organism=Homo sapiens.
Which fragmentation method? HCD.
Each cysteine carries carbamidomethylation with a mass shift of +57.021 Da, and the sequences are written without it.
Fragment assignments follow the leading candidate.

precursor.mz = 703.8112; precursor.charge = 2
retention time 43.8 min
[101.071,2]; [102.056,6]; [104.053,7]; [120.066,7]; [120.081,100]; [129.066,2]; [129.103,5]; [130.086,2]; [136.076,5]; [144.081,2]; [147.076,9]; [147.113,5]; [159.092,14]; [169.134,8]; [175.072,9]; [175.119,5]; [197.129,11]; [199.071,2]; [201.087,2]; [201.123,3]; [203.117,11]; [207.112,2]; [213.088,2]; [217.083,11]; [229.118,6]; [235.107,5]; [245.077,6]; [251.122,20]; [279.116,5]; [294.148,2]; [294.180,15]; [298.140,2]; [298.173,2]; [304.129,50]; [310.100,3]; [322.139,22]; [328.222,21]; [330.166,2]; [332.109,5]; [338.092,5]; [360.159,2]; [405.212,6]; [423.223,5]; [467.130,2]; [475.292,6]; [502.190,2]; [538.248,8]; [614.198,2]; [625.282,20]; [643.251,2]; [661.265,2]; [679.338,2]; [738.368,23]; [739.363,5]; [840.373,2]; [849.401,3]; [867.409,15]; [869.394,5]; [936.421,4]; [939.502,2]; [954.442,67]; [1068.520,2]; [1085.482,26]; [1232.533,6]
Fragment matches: 147.11 -> y1 +K, 294.18 -> y2 +F, 423.22 -> y3 +E, 538.25 -> y4 +D, 625.28 -> y5 +S, 738.37 -> y6 +I, 867.41 -> y7 +E, 954.44 -> y8 +S, 1085.48 -> y9 +M, 175.07 -> b2 +SS, 322.14 -> b3 +F, 129.10 -> y1-H2O, 130.09 -> y1-NH3, 405.21 -> y3-H2O, 849.40 -> y7-H2O, 936.42 -> y8-H2O, 304.13 -> b3-H2O, 147.08 -> a2, 294.15 -> a3, 199.07 -> internal SE-H2O, 201.12 -> internal IS, 207.11 -> internal SF-CO, 217.08 -> internal SE, 235.11 -> internal SF, 245.08 -> internal DE, 251.12 -> internal FM-CO, 279.12 -> internal FM, 330.17 -> internal SEI, 332.11 -> internal SDE, 102.06 -> imm(E), 104.05 -> imm(M), 120.08 -> imm(F)
Best match: SSFMSEISDEFK (prob. 0.99)
PTMs: none
Formula: C61H91N13O23S
Precursor mass error: +0.5 ppm
Share of listed intensity explained: 76%
Backbone bonds with an ion: 10 of 11
Organism: Homo sapiens
Observed mass: 1405.608 Da